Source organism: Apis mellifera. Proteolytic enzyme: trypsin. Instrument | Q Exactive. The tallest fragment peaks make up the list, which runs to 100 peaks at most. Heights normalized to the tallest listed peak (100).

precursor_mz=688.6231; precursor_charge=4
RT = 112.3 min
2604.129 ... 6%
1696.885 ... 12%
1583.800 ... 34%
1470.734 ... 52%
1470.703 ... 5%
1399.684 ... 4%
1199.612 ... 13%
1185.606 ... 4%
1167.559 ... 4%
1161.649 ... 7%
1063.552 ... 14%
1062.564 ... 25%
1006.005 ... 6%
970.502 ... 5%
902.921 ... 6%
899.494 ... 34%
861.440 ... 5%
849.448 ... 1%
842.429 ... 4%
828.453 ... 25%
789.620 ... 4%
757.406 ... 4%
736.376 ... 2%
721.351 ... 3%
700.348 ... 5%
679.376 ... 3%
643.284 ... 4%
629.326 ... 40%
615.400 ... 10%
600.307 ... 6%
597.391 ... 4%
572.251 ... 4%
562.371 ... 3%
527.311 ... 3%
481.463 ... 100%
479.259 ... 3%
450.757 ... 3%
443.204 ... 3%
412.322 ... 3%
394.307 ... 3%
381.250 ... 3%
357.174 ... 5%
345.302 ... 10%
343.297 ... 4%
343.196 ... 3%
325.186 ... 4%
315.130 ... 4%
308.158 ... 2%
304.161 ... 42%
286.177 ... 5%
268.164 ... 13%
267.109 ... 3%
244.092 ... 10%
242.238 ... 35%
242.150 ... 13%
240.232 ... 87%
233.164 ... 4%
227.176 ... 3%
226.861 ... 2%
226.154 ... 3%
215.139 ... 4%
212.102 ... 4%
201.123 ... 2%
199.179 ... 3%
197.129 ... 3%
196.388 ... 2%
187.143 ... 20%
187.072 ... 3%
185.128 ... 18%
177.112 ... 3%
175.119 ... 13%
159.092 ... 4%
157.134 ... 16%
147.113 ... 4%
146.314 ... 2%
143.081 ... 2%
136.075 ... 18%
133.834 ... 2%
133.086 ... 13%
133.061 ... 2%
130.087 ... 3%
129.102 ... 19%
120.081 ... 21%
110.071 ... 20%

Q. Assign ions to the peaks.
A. y1 = 175.12; y2 = 304.16; y5 = 629.33; y6 = 757.41; y7 = 828.45; y8 = 899.49; y9 = 1062.56; y10 = 1199.61; y10++ = 600.31; y12 = 1399.68; y12++ = 700.35; y13 = 1470.73; y14 = 1583.80; y15 = 1696.89; y17++ = 970.50; y18++ = 1006.01; b2 = 185.13; b3 = 286.18; b5 = 527.31; b3-H2O = 268.16; b4-H2O = 381.25; a2 = 157.13; internal AA = 143.08; internal AD = 187.07; internal TL-CO = 187.14; internal TL-H2O = 197.13; internal LI-CO = 199.18; internal TL = 215.14; internal KP = 226.15; internal LI = 227.18; internal LQ = 242.15; internal DQ = 244.09; internal EH = 267.11; internal ADQ = 315.13; internal TLQ-H2O = 325.19; internal TLQ = 343.20; internal DQL = 357.17; internal HYAA = 443.20; imm(H) = 110.07; imm(Y) = 136.08

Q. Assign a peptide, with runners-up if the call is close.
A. IATLQTLADQLIAAEHYAAKPIDER [99%]

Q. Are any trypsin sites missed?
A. Count: 0.

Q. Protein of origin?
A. Spectrin alpha chain isoform X1 (551291, A0A7M7IGA1), residues 1467 to 1491.

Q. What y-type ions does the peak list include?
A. y1, y2, y5, y6, y7, y8, y9, y10, y12, y13, y14, y15, y17 and y18.